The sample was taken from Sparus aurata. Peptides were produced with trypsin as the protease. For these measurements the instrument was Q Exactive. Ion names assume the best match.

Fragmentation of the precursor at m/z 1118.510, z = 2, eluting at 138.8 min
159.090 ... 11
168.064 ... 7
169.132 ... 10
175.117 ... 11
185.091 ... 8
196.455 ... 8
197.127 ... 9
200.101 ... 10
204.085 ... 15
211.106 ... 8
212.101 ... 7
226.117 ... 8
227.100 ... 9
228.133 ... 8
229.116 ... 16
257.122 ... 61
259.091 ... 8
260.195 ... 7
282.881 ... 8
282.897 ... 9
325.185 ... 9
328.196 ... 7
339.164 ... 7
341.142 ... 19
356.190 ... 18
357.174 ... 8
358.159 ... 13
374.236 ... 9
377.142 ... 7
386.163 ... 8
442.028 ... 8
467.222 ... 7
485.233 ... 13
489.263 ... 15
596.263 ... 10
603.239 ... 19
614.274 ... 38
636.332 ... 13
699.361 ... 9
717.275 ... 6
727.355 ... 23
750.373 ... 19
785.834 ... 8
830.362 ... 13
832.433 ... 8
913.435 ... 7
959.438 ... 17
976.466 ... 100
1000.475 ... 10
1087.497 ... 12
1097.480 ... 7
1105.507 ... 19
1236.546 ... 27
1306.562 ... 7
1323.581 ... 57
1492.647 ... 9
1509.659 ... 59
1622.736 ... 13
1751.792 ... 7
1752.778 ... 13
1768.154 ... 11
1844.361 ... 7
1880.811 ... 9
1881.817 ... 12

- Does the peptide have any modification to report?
  None.

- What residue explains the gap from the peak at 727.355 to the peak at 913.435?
  The distance between the peaks is 186.080, which fits the residue mass of tryptophan (W), 186.079.

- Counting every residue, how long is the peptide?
  Residues: 19.

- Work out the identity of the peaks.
  y2 = 260.195 | y3 = 374.236 | y4 = 489.263 | y5 = 636.332 | y6 = 750.373 | y8 = 976.466 | y9 = 1105.507 | y10 = 1236.546 | y11 = 1323.581 | y12 = 1509.659 | y13 = 1622.736 | y14 = 1751.792 | y15 = 1880.811 | b3 = 257.122 | b4 = 356.190 | b5 = 485.233 | b6 = 614.274 | b7 = 727.355 | b8 = 913.435 | b9 = 1000.475 | y8-NH3 = 959.438 | y9-H2O = 1087.497 | y11-NH3 = 1306.562 | b4-NH3 = 339.164 | b5-H2O = 467.222 | b6-H2O = 596.263 | a4 = 328.196 | a7 = 699.361 | int AQ = 200.101 | int VE-H2O = 211.106 | int EP = 227.100 | int QV = 228.133 | int VE = 229.116 | int EE = 259.091 | int PEN = 341.142 | int QVE = 357.174 | int VEE = 358.159 | int NFD = 377.142 | int PENFD = 603.239 | int PENFDN = 717.275 | imm. W = 159.090 | y15 iso1 = 1881.817

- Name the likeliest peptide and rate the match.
  GAQVEEIWSMEPENFDNLK
Assignment confidence: secure, 99%